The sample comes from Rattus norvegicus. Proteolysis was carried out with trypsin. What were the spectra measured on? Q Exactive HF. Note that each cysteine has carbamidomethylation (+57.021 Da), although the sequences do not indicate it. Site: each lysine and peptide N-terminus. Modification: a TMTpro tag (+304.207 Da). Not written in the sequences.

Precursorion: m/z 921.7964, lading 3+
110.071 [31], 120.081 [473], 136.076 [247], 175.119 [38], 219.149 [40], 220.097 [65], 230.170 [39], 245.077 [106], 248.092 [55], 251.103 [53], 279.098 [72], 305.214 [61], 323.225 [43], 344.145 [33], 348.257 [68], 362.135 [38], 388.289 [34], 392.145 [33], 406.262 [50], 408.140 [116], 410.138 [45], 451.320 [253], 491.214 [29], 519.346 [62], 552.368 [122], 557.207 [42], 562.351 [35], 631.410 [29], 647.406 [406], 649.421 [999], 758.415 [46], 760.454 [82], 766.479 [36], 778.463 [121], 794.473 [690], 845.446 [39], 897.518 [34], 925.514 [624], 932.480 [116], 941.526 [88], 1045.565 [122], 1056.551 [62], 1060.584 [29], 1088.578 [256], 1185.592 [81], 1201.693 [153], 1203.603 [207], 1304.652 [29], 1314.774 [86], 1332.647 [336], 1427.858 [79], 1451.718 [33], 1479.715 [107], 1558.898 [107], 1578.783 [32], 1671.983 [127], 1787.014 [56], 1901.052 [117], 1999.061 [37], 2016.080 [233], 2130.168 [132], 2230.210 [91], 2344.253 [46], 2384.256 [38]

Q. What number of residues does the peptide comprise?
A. 17 residues in total.

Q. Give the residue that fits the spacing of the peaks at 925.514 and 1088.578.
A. Peak-to-peak difference 163.064; matches tyrosine (Y), residue mass 163.063.

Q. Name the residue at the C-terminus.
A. K, that is, lysine.

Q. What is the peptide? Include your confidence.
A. {"TLQFMYDEFVEDYEPTK": "99%"}

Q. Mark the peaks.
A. 120.081: imm(F) | 136.076: imm(Y) | 245.077: internal DE | 251.103: internal YD-28 | 279.098: internal YD | 305.214: whole tag | 344.145: internal VED | 392.145: internal DEF | 406.262: b1 | 408.140: internal YDE | 410.138: internal MYD | 451.320: y1 | 491.214: internal DEFV | 519.346: b2 | 552.368: y2 | 557.207: internal FMYD | 631.410: y3-18 | 647.406: b3 | 649.421: y3 | 760.454: y4-18 | 766.479: a4 | 778.463: y4 | 794.473: b4 | 897.518: a5 | 925.514: b5 | 941.526: y5 | 1056.551: y6 | 1060.584: a6 | 1088.578: b6 | 1185.592: y7 | 1203.603: b7 | 1304.652: a8 | 1332.647: b8 | 1451.718: a9 | 1479.715: b9 | 1578.783: b10

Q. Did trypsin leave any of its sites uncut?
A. Missed sites: 0.

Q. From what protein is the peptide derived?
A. Ras-related protein Ral-B (Ralb, P36860), residues 31 to 47; the same sequence is also encoded elsewhere (other genes: 1).

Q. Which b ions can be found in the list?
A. b1, b2, b3, b4, b5, b6, b7, b8, b9 and b10.

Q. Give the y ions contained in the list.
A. y1, y2, y3, y4, y5, y6 and y7.